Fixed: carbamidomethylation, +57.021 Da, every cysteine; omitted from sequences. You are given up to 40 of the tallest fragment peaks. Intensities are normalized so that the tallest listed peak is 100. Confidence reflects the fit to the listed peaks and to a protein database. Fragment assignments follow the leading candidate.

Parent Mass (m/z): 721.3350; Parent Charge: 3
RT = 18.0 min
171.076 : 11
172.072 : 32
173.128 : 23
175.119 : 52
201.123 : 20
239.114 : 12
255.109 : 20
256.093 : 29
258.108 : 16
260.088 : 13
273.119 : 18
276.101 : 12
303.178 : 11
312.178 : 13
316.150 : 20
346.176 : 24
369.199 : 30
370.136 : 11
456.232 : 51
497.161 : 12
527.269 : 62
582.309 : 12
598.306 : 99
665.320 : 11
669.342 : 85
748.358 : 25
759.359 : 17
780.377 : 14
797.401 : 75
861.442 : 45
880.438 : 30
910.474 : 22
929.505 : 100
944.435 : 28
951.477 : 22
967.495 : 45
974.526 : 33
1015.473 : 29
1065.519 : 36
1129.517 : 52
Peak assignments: 175.119: y1 +R | 312.178: y2 +H | 369.199: y3 +G | 456.232: y4 +S | 527.269: y5 +A | 598.306: y6 +A | 669.342: y7 +A | 797.401: y8 +Q | 944.435: y9 +M[Oxidation] | 1015.473: y10 +A | 1129.517: y11 +N | 665.320: y13(2+) +SI | 759.359: y15(2+) +ST | 172.072: b2 +NG | 273.119: b3 +T | 780.377: y8-NH3 | 880.438: y9-CH4SO | 951.477: y10-CH4SO | 1065.519: y11-CH4SO | 255.109: b3-H2O | 256.093: b3-NH3 | 370.136: b4-H2O | 173.128: SL-CO internal | 201.123: SL internal | 260.088: DGS internal | 276.101: M[Oxidation]Q internal
Top candidate: NGTDGSLSTSINAM[Oxidation]QAAASGHR
How sure: firm
Elemental formula: C84H140N30O35S; Precursor error: +0.6 ppm; Matched intensity: 70%; Cleavages seen: 15 of 21; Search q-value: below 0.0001; From protein: Phospho-2-dehydro-3-deoxyheptonate aldolase (aroF, B6EGC3); Residues: 188-209

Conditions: The sample comes from Aliivibrio salmonicida LFI1238. Proteins were proteolysed with trypsin. MS2 spectra: HCD, acquired on Q Exactive.